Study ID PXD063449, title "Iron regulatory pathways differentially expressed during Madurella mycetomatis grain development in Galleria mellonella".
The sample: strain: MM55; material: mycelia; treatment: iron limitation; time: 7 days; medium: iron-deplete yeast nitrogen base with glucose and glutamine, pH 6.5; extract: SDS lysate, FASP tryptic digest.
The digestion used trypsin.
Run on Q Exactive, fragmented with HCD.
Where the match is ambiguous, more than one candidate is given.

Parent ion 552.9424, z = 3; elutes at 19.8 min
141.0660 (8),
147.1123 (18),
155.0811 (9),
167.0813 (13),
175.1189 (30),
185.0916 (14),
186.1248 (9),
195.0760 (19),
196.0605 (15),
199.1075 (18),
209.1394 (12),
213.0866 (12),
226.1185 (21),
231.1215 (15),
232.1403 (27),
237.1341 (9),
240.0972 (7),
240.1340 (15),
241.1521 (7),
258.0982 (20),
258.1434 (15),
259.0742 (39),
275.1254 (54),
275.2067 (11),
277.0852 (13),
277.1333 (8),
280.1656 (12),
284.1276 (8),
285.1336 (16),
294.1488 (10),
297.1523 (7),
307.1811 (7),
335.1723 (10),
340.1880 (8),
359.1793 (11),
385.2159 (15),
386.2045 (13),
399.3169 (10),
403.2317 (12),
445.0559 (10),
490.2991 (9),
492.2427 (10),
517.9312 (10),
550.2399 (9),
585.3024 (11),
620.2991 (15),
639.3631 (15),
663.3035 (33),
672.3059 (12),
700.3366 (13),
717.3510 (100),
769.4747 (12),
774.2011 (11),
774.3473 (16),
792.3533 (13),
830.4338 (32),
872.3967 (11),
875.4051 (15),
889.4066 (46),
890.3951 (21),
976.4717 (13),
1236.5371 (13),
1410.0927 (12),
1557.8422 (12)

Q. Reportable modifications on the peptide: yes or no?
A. No, none to report.

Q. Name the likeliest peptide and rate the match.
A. HHPLSPVPETSQDGR (firm, 99%)

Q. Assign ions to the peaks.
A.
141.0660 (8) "?",
147.1123 (18) "?",
155.0811 (9) "?",
167.0813 (13) "?",
175.1189 (30) "y1",
185.0916 (14) "?",
186.1248 (9) "?",
195.0760 (19) "?",
196.0605 (15) "?",
199.1075 (18) "?",
209.1394 (12) "?",
213.0866 (12) "?",
226.1185 (21) "?",
231.1215 (15) "?",
232.1403 (27) "y2",
237.1341 (9) "?",
240.0972 (7) "?",
240.1340 (15) "?",
241.1521 (7) "?",
258.0982 (20) "?",
258.1434 (15) "?",
259.0742 (39) "?",
275.1254 (54) "b2",
275.2067 (11) "?",
277.0852 (13) "?",
277.1333 (8) "?",
280.1656 (12) "?",
284.1276 (8) "?",
285.1336 (16) "?",
294.1488 (10) "?",
297.1523 (7) "?",
307.1811 (7) "?",
335.1723 (10) "b6++",
340.1880 (8) "?",
359.1793 (11) "?",
385.2159 (15) "?",
386.2045 (13) "?",
399.3169 (10) "?",
403.2317 (12) "?",
445.0559 (10) "?",
490.2991 (9) "?",
492.2427 (10) "?",
517.9312 (10) "?",
550.2399 (9) "?",
585.3024 (11) "?",
620.2991 (15) "?",
639.3631 (15) "?",
663.3035 (33) "y6",
672.3059 (12) "?",
700.3366 (13) "?",
717.3510 (100) "?",
769.4747 (12) "?",
774.2011 (11) "?",
774.3473 (16) "y7-H2O",
792.3533 (13) "y7",
830.4338 (32) "?",
872.3967 (11) "?",
875.4051 (15) "?",
889.4066 (46) "y8",
890.3951 (21) "?",
976.4717 (13) "?",
1236.5371 (13) "?",
1410.0927 (12) "?",
1557.8422 (12) "?"

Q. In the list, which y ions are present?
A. y1, y2, y6, y7 and y8.

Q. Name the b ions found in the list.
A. b2 and b6.